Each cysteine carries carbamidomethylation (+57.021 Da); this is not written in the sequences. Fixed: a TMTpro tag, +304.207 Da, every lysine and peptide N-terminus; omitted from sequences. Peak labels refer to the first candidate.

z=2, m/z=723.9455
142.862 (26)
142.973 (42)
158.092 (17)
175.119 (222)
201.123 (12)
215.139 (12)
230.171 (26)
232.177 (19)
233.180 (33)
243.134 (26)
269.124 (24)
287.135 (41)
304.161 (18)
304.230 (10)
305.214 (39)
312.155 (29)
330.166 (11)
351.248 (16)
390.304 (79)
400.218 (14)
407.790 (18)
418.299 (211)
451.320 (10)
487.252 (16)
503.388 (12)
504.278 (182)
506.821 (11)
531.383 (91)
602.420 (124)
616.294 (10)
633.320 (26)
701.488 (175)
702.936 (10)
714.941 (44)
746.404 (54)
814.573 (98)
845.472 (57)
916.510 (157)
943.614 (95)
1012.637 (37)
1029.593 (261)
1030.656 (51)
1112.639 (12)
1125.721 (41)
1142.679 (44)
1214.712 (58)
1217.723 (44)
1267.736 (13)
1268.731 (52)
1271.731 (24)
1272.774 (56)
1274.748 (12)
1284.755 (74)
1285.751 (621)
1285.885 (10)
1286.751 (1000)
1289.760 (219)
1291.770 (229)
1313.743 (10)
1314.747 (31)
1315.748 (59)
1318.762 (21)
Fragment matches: 158.092 y1-NH3, 175.119 y1, 201.123 SI internal, 215.139 LE-CO internal, 243.134 LE internal, 287.135 y2-NH3, 304.161 y2, 305.214 cleaved tag, 312.155 LES-H2O internal, 330.166 LES internal, 390.304 a1, 400.218 y3-NH3, 418.299 b1, 487.252 y4-NH3, 503.388 a2, 504.278 y4, 531.383 b2, 602.420 b3, 616.294 y5-NH3, 633.320 y5, 701.488 b4, 714.941 p-H2O²⁺, 746.404 y6, 814.573 b5, 845.472 y7, 916.510 y8, 943.614 b6, 1012.637 b7-H2O, 1029.593 y9, 1030.656 b7, 1125.721 b8-H2O, 1272.774 b9
Ranking:
#1 LIAVLESIER - 0.99
Calculated monoisotopic mass: 1445.8778 Da
Mass error: -0.9 ppm
Intensity explained: 45%
Species: Mus musculus
Observed mass: 1445.876 Da
Order taken from the database: none

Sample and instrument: Sample source (organism): Mus musculus. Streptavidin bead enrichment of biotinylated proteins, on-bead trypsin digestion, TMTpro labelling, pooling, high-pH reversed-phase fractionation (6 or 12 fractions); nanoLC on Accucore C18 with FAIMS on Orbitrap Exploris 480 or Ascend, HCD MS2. Experimental condition: extract: streptavidin-enriched biotinylated proteins; fraction: fraction 7. The digest was prepared with trypsin. Fragmentation mode: HCD.